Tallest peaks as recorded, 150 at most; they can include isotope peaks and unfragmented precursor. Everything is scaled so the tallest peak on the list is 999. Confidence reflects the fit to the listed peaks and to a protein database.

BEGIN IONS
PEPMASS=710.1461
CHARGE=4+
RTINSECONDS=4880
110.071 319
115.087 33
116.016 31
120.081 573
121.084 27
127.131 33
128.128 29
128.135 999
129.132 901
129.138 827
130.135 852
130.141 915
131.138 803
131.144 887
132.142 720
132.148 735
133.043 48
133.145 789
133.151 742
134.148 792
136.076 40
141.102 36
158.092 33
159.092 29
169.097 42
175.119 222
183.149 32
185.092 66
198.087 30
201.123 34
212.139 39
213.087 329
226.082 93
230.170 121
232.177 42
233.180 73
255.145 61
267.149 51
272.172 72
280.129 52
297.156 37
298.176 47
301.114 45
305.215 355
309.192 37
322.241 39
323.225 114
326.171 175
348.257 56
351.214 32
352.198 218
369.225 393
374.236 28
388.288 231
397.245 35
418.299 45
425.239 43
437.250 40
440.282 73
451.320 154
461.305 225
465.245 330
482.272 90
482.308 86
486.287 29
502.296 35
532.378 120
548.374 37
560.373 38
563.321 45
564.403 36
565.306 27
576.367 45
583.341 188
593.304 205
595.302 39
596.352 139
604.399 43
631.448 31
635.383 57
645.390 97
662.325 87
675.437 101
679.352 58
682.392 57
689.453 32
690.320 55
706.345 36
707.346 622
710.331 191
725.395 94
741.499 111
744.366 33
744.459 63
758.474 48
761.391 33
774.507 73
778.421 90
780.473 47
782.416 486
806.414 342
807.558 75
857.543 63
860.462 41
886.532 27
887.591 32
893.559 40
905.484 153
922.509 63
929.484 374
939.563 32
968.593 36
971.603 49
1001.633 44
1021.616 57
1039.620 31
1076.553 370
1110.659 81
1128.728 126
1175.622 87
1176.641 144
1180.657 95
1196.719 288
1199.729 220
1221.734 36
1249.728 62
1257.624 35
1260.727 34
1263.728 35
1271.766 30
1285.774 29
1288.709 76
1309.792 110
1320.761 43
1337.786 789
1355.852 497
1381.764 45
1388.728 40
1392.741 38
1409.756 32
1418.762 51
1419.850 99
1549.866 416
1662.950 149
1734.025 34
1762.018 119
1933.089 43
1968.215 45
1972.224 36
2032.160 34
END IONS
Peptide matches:
- (+304.21)-C(+57.02)QNVVK(+304.21)PDIVFFGENLPPR [high]
Formula: C117[13C]14H207N29[15N]4O34S
Calculated monoisotopic mass: 2836.5555 Da
Precursor mass error: -0.1 ppm
Matched intensity: 74%
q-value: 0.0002
From protein: NAD-dependent protein deacetylase sirtuin-2 (Sirt2, Q5RJQ4)
Location: 187-205
Neutral mass: 2836.555 Da
Order not fixed by the main ion series: P7-D8
Peak annotations:
reporter ion: 128.135
reporter ion: 130.141
reporter ion: 129.132
reporter ion: 131.144
reporter ion: 130.135
reporter ion: 129.138
reporter ion: 131.138
reporter ion: 134.148
b6: 1337.786
reporter ion: 133.145
reporter ion: 133.151
reporter ion: 132.148
reporter ion: 132.142
b3: 707.346
immonium F: 120.081
y7: 782.416
b8: 1549.866
y3: 369.225
y8: 929.484
y9: 1076.553
intact tag: 305.215
b4: 806.414
b1: 465.245
internal PD: 213.087
y1: 175.119
y3-NH3: 352.198
b2: 593.304
internal PDI: 326.171
b5: 905.484
b9: 1662.950
y5: 596.352
internal VK(+304.21): 532.378
b10: 1762.018
a6: 1309.792
internal K(+304.21)PD: 645.390
y6: 725.395
a4: 778.421
y10: 1175.622
y4: 482.308
y11: 1288.709
y2: 272.172
internal PD-CO: 185.092
internal VK(+304.21)PD: 744.459
y2-NH3: 255.145
a3: 679.352
b3-NH3: 690.320
immonium C(cam): 133.043
internal K(+304.21)PDI: 758.474
internal GEN: 301.114
b6-NH3: 1320.761
y14: 1933.089
internal PDIV: 425.239
a1: 437.250
a10: 1734.025
y15: 2032.160
y1-NH3: 158.092
reporter ion: 127.131
y3-H2O: 351.214
internal VVK(+304.21): 631.448
reporter ion: 128.128
immonium F isotope: 121.084
a2: 565.306

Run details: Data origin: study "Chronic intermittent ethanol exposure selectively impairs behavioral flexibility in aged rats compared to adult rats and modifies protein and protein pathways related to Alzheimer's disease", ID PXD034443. The sample derives from Rattus norvegicus. Recorded for this sample: material: hippocampus; time: aged (70 weeks old at start); tmt mix: ethanol gavage and water gavage rats; fraction: 10. Peptides were produced with trypsin as the protease. Note that the instrument was Q Exactive HF.